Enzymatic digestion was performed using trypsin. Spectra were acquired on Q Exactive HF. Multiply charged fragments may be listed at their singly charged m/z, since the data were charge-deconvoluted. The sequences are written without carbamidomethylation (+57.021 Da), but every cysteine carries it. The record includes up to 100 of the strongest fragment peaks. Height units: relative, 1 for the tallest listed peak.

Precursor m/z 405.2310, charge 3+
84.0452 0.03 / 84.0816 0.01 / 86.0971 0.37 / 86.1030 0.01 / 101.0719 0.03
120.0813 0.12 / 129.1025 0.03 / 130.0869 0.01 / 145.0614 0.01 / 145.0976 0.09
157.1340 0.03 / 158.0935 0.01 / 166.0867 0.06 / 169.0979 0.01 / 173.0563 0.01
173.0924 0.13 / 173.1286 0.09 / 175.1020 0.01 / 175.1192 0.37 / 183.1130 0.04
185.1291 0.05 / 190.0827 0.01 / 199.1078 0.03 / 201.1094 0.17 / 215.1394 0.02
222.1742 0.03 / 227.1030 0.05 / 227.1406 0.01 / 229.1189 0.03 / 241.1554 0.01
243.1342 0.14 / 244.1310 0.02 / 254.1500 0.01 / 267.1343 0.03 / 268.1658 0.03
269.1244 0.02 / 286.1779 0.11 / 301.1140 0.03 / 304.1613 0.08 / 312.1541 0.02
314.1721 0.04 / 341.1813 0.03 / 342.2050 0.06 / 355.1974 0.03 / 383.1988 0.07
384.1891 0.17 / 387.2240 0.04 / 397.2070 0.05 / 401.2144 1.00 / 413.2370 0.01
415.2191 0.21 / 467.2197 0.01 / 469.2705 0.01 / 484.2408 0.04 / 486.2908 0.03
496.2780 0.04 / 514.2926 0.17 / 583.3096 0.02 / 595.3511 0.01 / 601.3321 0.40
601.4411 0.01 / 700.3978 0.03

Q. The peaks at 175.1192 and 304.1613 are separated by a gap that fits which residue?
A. Measured gap 129.0421 versus residue mass 129.0426: a match to glutamate (E).

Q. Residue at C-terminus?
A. R, that is, arginine.

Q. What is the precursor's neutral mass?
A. 1212.671 Da, calculated as (m/z − 1.00728) × 3.

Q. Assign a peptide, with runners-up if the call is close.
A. TALEVVSIPER (99%)

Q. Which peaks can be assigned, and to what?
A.
m/z 84.0452: Imm-E-H2O
m/z 86.0971: Imm-L/I
m/z 145.0976: a2
m/z 157.1340: int AL-CO
m/z 158.0935: y1-NH3
m/z 173.0924: b2
m/z 175.1192: y1
m/z 185.1291: int AL
m/z 199.1078: int PE-CO
m/z 201.1094: y3++
m/z 215.1394: int LE-CO
m/z 227.1030: int PE
m/z 229.1189: int EV
m/z 243.1342: int LE
m/z 268.1658: b3-H2O
m/z 286.1779: b3
m/z 304.1613: y2
m/z 314.1721: int ALE
m/z 342.2050: int LEV
m/z 383.1988: y3-H2O
m/z 384.1891: y3-NH3
m/z 387.2240: a4
m/z 397.2070: b4-H2O
m/z 401.2144: y3
m/z 413.2370: int ALEV
m/z 415.2191: b4
m/z 486.2908: a5
m/z 496.2780: b5-H2O
m/z 514.2926: b5
m/z 595.3511: b6-H2O
m/z 601.3321: y5
m/z 700.3978: b7

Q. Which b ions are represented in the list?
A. b2, b3, b4, b5 and b7.

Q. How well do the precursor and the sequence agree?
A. A theoretical m/z of 405.2311 puts the error at -0.2 ppm.

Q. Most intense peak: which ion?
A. For m/z 401.2144, the assignment is y3: the last 3 residues (PER), charge 1+.

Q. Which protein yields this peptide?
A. Glutamate dehydrogenase (BJF96_g5908, A0A2J8CWT2), residues 35 to 45.